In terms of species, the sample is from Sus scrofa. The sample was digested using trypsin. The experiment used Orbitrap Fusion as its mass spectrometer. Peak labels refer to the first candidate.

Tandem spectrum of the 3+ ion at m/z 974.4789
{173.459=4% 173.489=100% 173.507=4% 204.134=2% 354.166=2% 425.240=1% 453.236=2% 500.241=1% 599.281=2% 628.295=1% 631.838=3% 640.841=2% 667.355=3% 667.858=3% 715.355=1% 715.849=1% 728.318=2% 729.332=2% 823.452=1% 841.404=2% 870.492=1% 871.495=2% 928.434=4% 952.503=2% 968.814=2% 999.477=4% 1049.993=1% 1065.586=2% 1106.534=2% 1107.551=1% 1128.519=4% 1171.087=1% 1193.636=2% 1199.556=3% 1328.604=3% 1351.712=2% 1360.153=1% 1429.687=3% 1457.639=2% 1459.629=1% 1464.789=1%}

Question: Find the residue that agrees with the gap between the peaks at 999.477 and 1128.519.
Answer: The residue matching the gap of 129.042 is glutamate (E), residue mass 129.043.

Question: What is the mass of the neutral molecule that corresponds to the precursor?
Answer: Take the m/z, subtract 1.00728, multiply what remains by 3, and you get 2920.415 Da.

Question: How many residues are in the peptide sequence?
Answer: 26 residues long.

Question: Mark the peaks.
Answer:
y(2)	204.134
b(3)	354.166
a(4)	425.240
b(4)	453.236
y(9)^2	500.241
y(5)	599.281
b(11)-H2O^2	631.838
b(11)^2	640.841
b(12)-H2O^2	667.355
b(12)-H2O^2+i	667.858
y(6)	728.318
y(13)^2	729.332
b(7)	823.452
y(7)	841.404
y(8)	928.434
b(8)	952.503
precursor-NH3^3	968.814
y(9)	999.477
y(19)^2	1049.993
b(9)	1065.586
y(20)^2	1106.534
y(10)	1128.519
b(10)	1193.636
y(11)	1199.556
y(12)	1328.604
b(12)	1351.712
y(13)	1457.639
b(13)	1464.789

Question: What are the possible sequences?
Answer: [Gln->pyro-Glu]-QLEVEKLELQSALEEAEASLEHEEGK
How sure: 99%

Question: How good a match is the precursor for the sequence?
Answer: Against the calculated m/z of 974.4803, the error is -1.4 ppm.

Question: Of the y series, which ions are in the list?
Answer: y2, y5, y6, y7, y8, y9, y10, y11, y12, y13, y19 and y20.

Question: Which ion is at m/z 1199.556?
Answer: The annotation at m/z 1199.556 is y(11), which stands for the last 11 residues (AEASLEHEEGK), charge 1+.